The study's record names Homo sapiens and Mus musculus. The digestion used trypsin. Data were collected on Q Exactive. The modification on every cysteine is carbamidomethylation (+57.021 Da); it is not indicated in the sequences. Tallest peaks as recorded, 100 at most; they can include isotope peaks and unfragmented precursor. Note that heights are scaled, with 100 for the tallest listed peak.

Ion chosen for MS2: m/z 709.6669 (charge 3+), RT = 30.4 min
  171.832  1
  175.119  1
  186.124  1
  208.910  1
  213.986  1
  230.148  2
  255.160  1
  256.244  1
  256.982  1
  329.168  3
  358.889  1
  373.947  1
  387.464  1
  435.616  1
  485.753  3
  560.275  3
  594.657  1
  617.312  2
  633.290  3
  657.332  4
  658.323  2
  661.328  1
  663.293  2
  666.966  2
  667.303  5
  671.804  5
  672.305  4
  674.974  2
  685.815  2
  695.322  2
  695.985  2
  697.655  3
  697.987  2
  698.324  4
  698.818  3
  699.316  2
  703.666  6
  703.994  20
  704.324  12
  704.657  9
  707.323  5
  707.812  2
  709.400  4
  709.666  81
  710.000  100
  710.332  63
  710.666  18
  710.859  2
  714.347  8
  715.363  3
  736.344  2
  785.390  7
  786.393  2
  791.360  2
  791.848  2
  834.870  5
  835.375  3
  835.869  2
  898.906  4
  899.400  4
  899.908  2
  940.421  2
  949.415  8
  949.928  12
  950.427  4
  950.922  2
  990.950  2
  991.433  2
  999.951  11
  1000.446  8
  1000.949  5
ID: KTTQSGQMSGEGKAGPPGGSSR plus a sodium ion in place of a proton (+21.982 Da), site not determined [fairly confident]
Source protein: Cleavage and polyadenylation specificity factor subunit 6 (CPSF6, Q16630); Taxon: Homo sapiens; Observed mass: 2125.979 Da
Assignments: 710.000 [prec+++ 13C]; 709.666 [prec+++]; 710.332 [prec+++ 13C2]; 703.994 [prec-NH3+++]; 710.666 [prec+++ 13C3]; 704.324 [prec-NH3+++ 13C]; 999.951 [y21++]; 704.657 [prec-NH3+++ 13C2]; 1000.446 [y21++ 13C]; 714.347 [y8+]; 949.415 [y20++]; 785.390 [y9+]; 703.666 [prec-H2O+++]; 1000.949 [y21++ 13C2]; 707.323 [b14++]; 667.303 [y21+++ 13C]; 834.870 [y18++]; 671.804 [b13++]; 698.324 [b14-H2O++]; 657.332 [y7+]; 898.906 [y19++]; 672.305 [b13++ 13C]; 835.375 [y18++ 13C]; 560.275 [y6+]; 485.753 [y11++]; 633.290 [y14++]; 329.168 [y7++]; 990.950 [y21-H2O++]; 791.360 [y17++]; 835.869 [y18++ 13C2]; 940.421 [y20-H2O++]; 666.966 [y21+++]; 991.433 [y21-NH3++]; 786.393 [y9+ 13C]; 230.148 [b2+]; 663.293 [b13-NH3++]; 175.119 [y1+]; 186.124 [int(GK)]